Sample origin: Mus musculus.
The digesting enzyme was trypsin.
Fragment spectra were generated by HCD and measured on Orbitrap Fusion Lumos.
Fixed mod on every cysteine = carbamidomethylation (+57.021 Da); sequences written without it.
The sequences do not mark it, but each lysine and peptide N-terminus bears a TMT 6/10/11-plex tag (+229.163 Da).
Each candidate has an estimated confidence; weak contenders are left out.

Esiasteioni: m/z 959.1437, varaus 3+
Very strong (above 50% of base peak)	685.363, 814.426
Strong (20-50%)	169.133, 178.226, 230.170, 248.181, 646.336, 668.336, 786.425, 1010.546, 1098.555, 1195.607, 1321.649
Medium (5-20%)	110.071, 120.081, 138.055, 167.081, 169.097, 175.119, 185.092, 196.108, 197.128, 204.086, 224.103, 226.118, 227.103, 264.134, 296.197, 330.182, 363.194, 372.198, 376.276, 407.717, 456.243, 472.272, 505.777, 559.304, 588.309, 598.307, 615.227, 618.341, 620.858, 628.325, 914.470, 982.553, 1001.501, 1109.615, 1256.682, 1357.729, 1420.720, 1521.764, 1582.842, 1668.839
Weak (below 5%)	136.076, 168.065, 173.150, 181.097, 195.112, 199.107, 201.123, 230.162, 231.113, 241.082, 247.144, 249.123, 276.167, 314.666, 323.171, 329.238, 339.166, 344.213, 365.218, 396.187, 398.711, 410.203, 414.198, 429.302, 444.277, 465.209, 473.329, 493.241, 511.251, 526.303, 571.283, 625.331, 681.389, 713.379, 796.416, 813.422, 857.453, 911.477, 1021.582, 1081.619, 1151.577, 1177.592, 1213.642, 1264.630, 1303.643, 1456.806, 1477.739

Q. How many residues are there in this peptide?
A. Residues: 28.

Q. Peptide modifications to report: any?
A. Yes, modified as follows: phosphorylation on S16.

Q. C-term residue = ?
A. Arginine, R.

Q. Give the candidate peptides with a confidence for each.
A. GGGASSPAPVVFTVGS(+79.97)PPSGATPPQSTR, 99%

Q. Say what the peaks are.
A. 120.081: imm F | 167.081: int SP-18 | 169.097: int PA | 169.133: int PV-28 | 175.119: y1 | 181.097: int TP-18 | 185.092: int SP | 195.112: int PP | 197.128: int PV | 199.107: int TP | 201.123: int TV | 226.118: int PQ | 230.170: tag ion | 231.113: int FT-18 | 247.144: int VF | 249.123: int FT | 276.167: y2 | 296.197: int PVV | 323.171: int PPQ | 339.166: int PPSG | 344.213: b2 | 365.218: int PAPV | 410.203: int PPQS | 414.198: int PQST | 444.277: a4 | 472.272: b4 | 511.251: int PPQST | 559.304: b5 | 571.283: y5-17 | 588.309: y5 | 598.307: y12^2 | 618.341: a6 | 628.325: b6-18 | 646.336: b6 | 668.336: y6-17 | 685.363: y6 | 786.425: a8 | 796.416: b8-18 | 814.426: b8 | 857.453: y8 | 911.477: b9 | 914.470: y9 | 982.553: a10 | 1001.501: y10 | 1010.546: b10 | 1081.619: a11 | 1098.555: y11 | 1109.615: b11 | 1177.592: y12-18 | 1195.607: y12 | 1256.682: b12 | 1264.630: y13-98 | 1321.649: y14-98 | 1357.729: b13 | 1420.720: y15-98 | 1456.806: b14 | 1521.764: y16-98 | 1582.842: b16-98 | 1668.839: y17-98

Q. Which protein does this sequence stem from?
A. Serine/threonine-protein kinase ULK1 (Ulk1, O70405), residues 742 to 769.

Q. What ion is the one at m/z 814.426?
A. For m/z 814.426, the assignment is b8: the first 8 residues (GGGASSPA), charge 1+.

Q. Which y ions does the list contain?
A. y1, y2, y5, y6, y8, y9, y10, y11 and y12.